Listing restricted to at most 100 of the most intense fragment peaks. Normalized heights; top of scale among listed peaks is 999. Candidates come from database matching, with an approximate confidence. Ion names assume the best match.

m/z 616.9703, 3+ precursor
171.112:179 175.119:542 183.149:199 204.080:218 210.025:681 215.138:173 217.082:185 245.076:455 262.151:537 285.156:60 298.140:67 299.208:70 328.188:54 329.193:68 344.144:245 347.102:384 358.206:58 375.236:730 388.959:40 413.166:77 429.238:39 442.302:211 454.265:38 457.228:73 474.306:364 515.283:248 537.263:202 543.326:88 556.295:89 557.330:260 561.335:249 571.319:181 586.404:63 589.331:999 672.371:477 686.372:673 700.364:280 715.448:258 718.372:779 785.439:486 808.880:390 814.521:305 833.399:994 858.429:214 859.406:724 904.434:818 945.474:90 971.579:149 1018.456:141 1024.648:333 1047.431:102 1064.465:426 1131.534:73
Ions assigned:
| m/z | ion |
|---|---|
| 175.119 | y1 |
| 262.151 | y2 |
| 375.236 | y3 |
| 474.306 | y4 |
| 589.331 | y5 |
| 718.372 | y6 |
| 833.399 | y7 |
| 904.434 | y8 |
| 1064.465 | y9 |
| 442.302 | b4 |
| 557.330 | b5 |
| 686.372 | b6 |
| 785.439 | b7 |
| 945.474 | b8 |
| 1131.534 | b10 |
| 358.206 | y3-NH3 |
| 571.319 | y5-H2O |
| 700.364 | y6-H2O |
| 1047.431 | y9-NH3 |
| 215.138 | internal TL |
| 217.082 | internal DE-CO |
| 245.076 | internal DE |
| 328.188 | internal LVD |
| 344.144 | internal VDE |
| 347.102 | internal C[Carbamidomethyl]AD |
| 429.238 | internal TLVD |
| 457.228 | internal LVDE |
Top candidate: KTLVDEVC[Carbamidomethyl]ADES[Formyl]VLSR
ID confidence: 90%
Alternative assignments: -
Modifications: carbamidomethylation on C8 and formylation on S12
Molecular formula: C76H129N21O30S
Calculated monoisotopic mass: 1847.8935 Da
Precursor error: -2.4 ppm
Intensity explained: 64%
Cleavages seen: 12 of 15
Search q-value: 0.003

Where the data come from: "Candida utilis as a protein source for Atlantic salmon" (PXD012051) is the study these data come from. Derived from Salmo salar. The sample: material: blood plasma. Digestion: trypsin. The instrument was Q Exactive.